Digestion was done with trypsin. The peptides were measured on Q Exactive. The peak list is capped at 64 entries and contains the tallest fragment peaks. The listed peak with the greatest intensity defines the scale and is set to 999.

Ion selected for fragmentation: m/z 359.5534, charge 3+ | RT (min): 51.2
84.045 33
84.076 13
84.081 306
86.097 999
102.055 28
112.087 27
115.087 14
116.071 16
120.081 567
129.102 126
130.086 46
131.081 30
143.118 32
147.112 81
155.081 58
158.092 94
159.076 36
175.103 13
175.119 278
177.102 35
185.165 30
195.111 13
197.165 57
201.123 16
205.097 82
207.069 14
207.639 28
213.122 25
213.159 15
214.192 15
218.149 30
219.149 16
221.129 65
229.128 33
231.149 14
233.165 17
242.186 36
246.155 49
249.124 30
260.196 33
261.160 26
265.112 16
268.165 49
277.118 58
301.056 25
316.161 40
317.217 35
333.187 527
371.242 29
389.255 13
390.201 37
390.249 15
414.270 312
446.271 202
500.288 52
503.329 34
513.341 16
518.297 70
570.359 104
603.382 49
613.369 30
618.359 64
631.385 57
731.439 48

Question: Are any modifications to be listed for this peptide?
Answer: Negative.

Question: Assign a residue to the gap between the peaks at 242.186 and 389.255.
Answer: Delta = 147.069; match: phenylalanine (F) (residue mass 147.068).

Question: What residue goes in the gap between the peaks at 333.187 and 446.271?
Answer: The gap is 113.084, which matches leucine or isoleucine (L/I), residue mass 113.084.

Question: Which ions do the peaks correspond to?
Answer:
84.045: Imm-E-H2O
84.081: Imm-K-NH3
86.097: Imm-L/I
102.055: Imm-E
112.087: Imm-R-NH3
120.081: Imm-F
131.081: SA-CO internal
158.092: y1-NH3
159.076: SA internal
175.119: y1
201.123: IS internal
214.192: a2
229.128: y2-NH3
233.165: LF-CO internal
242.186: b2
246.155: y2
249.124: FE-CO internal
261.160: LF internal
277.118: FE internal
316.161: y3-NH3
333.187: y3
371.242: b3-H2O
389.255: b3
390.201: LFE internal
446.271: y4
500.288: b4-H2O
518.297: b4
603.382: a5
613.369: b5-H2O
631.385: b5

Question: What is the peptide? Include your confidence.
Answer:
* KLFEIISAR [99%]

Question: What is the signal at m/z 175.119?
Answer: That peak, m/z 175.119, is y1: the last residue (R), charge 1+.

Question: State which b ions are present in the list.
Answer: b2, b3, b4 and b5.